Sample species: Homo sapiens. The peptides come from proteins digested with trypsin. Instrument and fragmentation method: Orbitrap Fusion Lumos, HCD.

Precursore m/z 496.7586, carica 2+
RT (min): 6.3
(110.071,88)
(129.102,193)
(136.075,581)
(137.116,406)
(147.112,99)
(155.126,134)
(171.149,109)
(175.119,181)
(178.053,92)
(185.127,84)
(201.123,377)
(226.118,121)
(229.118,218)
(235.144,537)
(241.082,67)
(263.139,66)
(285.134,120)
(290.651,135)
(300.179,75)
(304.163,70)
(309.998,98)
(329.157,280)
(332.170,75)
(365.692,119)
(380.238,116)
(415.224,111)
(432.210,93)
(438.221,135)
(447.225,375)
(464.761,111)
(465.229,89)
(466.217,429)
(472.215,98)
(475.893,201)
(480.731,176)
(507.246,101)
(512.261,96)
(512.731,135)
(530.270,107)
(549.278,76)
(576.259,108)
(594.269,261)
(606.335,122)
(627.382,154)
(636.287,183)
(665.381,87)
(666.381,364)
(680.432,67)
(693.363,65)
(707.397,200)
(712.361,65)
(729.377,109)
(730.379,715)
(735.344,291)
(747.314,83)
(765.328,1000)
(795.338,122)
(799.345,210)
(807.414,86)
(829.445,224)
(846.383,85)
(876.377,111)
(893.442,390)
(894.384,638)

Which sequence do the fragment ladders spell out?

Taking the precursor at m/z 496.7586 with its charge of 2+, we get a neutral mass of 991.503 Da.

Reading the y ions from the C-terminus, with water plus a proton (19.018) as the start:
y1 155.126: +136.108 = K(+8.01)
y3 465.229: +310.103 = perhaps M(+15.99) + Y (order unknown)
y4 594.269: +129.040 = E
y5 730.379: +136.110 = K(+8.01)
y6 893.442: +163.063 = Y
From the end of the y ladder to the whole peptide (MH+): 99.07 = V

The steps fix VYK(+8.01)E[310.103 Da]K(+8.01), where a mass stands for residues that they leave open.

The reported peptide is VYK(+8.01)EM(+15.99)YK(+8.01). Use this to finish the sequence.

M(+15.99)Y accounts for the 310.103 gap (calc. 310.099).
The whole peptide comes to 991.502 Da, against 991.503 measured.

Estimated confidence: almost certain, 99%
Fragment assignments:
- 730.379: y5
- 136.075: Y immonium
- 235.144: a2
- 137.116: y1-H2O
- 893.442: y6
- 447.225: y6++
- 666.381: y5-CH4SO
- 594.269: y4
- 829.445: y6-CH4SO
- 438.221: y6-H2O++
- 155.126: y1
- 365.692: y5++
- 415.224: y6-CH4SO++
- 464.761: prec-CH4SO++
- 576.259: y4-H2O
- 530.270: y4-CH4SO
- 465.229: y3
- 300.179: y2-H2O
- 263.139: b2